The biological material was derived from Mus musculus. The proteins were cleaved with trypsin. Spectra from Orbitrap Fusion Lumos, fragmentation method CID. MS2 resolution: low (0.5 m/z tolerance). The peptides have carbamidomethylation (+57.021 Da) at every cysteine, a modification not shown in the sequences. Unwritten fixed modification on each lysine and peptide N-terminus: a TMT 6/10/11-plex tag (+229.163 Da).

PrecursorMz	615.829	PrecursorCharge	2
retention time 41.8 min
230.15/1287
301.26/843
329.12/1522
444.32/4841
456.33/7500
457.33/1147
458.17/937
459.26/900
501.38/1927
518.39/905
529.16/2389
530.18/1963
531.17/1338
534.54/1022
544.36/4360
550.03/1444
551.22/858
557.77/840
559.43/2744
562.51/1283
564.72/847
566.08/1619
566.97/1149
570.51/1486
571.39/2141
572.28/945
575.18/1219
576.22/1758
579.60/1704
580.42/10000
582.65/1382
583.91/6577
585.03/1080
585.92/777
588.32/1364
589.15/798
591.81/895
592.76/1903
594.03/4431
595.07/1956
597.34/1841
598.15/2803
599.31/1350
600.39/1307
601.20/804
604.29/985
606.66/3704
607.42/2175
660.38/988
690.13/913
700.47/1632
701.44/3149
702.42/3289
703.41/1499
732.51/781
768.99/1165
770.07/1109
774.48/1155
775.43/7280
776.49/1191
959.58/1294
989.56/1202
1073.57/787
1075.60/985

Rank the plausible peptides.
AETEDIAPR
Probability: 95%

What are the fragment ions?
- b1, 301.26
- y4, 456.33
- y4 13C, 457.33
- y5, 571.39
- y5 13C, 572.28
- prec-H2O(2+), 606.66
- b4, 660.38
- y6, 700.47
- b5, 775.43
- b5 13C, 776.49
- b7, 959.58

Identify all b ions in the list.
b1, b4, b5 and b7.

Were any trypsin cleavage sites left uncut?
No missed cleavages.